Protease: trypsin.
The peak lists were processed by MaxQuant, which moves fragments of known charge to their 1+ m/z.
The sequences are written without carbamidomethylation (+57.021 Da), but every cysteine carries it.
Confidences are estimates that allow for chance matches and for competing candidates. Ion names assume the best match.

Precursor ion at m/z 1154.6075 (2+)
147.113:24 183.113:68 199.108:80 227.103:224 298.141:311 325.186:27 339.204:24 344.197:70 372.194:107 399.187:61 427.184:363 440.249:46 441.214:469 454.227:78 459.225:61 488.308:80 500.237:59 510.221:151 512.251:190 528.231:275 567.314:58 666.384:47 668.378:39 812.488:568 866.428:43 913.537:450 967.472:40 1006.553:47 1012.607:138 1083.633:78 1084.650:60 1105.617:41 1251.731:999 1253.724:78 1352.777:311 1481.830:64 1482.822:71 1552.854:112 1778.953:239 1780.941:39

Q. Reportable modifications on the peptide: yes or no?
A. Yes; cyclisation to pyroglutamate on the N-terminus.

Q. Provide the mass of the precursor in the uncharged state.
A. 2307.200 Da, where the mass equals 2 times (m/z − 1.00728).

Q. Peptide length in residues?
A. 22 residues.

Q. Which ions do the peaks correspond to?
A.
| m/z | ion |
|---|---|
| 147.113 | y1 |
| 488.308 | y4 |
| 812.488 | y7 |
| 913.537 | y8 |
| 1012.607 | y9 |
| 1083.633 | y10 |
| 1251.731 | y12 |
| 1352.777 | y13 |
| 1481.830 | y14 |
| 1552.854 | y15 |
| 1778.953 | y17 |
| 372.194 | b3 |
| 459.225 | b4 |
| 668.378 | y13-NH3^2 |
| 441.214 | b4-H2O |
| 512.251 | b5-H2O |
| 344.197 | a3 |
| 199.108 | TP internal |
| 227.103 | PE internal |
| 298.141 | APE internal |
| 325.186 | PNI internal |
| 339.204 | PAAV internal |
| 399.187 | AETP internal |
| 427.184 | PEAE internal |
| 440.249 | PAAVT internal |
| 454.227 | PNIE internal |
| 528.231 | PEAET internal |
| 567.314 | PNIEL internal |
| 666.384 | PNIELV internal |
| 1482.822 | y14+i |

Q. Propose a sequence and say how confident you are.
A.
* (pyro)-QFISAPEAETPAAVTPNIELVK	0.99